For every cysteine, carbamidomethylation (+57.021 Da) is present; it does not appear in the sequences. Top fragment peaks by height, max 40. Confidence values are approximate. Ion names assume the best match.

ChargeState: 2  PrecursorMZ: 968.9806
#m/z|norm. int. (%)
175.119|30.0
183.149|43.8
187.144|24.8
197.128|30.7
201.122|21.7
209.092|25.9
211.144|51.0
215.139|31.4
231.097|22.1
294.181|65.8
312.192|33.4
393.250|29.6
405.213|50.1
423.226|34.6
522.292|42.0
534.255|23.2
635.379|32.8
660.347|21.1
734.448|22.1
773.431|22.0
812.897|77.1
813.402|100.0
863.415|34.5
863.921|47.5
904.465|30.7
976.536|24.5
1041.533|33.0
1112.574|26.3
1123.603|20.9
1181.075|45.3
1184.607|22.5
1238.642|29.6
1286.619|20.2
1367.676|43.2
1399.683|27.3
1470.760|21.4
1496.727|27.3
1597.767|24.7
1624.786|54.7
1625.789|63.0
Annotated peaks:
294.181 y2 +FK
393.250 y3 +V
522.292 y4 +E
635.379 y5 +I
734.448 y6 +V
976.536 y8 +NQ
1123.603 y9 +F
1238.642 y10 +D
1367.676 y11 +E
1496.727 y12 +E
1597.767 y13 +T
904.465 y15^2 +PL
209.092 b2-H2O
423.226 b4-H2O
1625.789 b14-H2O
312.192 a3
Leading candidate: EPLTEEDFNQVIEVFK
Estimated probability: 99%
Mods: none
Chemical formula: C88H133N19O30
Precursor error: +0.0 ppm
Share of listed intensity explained: 38%
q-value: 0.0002
Protein's organism: Aquifex aeolicus
Measured neutral mass: 1935.947 Da
Order not fixed by the main ion series: P2-L3, N9-Q10, F15-K16

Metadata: The origin of the sample is Aquifex aeolicus. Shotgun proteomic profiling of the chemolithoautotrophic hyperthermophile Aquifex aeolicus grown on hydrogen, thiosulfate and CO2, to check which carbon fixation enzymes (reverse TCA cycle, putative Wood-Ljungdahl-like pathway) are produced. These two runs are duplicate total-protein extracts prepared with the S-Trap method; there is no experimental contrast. Sample conditions: strain: VF5; material: cells; medium: SME mineral medium with thiosulfate under H2/CO2; time: late exponential phase; extract: total protein extract (5% SDS), S-Trap digestion. Digestion: trypsin. Instrument and fragmentation method: Q Exactive, HCD.